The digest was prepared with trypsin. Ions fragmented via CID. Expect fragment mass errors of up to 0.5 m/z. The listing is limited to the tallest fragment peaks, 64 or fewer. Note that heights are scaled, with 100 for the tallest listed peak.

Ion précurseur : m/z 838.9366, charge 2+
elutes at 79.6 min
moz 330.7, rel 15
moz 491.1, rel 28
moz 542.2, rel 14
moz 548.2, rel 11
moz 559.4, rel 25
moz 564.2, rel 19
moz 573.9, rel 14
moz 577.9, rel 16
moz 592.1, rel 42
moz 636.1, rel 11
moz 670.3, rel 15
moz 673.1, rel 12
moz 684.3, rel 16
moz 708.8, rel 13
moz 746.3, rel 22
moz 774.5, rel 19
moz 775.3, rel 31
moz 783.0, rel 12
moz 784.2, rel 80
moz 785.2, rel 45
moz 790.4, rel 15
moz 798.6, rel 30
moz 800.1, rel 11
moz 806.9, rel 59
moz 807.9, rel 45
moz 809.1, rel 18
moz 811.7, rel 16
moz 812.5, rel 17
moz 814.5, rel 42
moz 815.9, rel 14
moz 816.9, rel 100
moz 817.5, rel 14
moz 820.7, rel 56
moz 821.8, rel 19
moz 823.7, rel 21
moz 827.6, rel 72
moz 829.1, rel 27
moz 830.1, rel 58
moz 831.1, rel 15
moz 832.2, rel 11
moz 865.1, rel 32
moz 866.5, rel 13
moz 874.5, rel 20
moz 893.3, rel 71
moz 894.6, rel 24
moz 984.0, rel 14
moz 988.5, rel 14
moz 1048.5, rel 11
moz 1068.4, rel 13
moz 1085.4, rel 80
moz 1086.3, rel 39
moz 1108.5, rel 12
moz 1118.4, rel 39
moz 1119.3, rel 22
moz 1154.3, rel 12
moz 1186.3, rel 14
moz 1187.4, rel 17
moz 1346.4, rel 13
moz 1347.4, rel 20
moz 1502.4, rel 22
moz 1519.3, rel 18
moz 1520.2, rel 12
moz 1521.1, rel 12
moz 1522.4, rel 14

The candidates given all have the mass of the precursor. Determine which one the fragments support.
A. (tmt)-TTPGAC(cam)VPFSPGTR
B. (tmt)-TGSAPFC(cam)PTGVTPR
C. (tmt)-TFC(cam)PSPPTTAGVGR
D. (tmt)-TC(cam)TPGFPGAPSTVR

D
The counts of b and y ions that match are 4 for A, 4 for B, 3 for C and 13 for D.

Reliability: 0.99
Ions assigned:
m/z 491.1: b2
m/z 542.2: y5-17
m/z 564.2: a3
m/z 592.1: b3
m/z 746.3: b5
m/z 784.2: y8
m/z 785.2: y8 M+1
m/z 830.1: precursor-18^2
m/z 893.3: b6
m/z 988.5: y10
m/z 1068.4: y11-17
m/z 1085.4: y11
m/z 1086.3: y11 M+1
m/z 1118.4: b9
m/z 1119.3: b9 M+1
m/z 1186.3: y12
m/z 1346.4: y13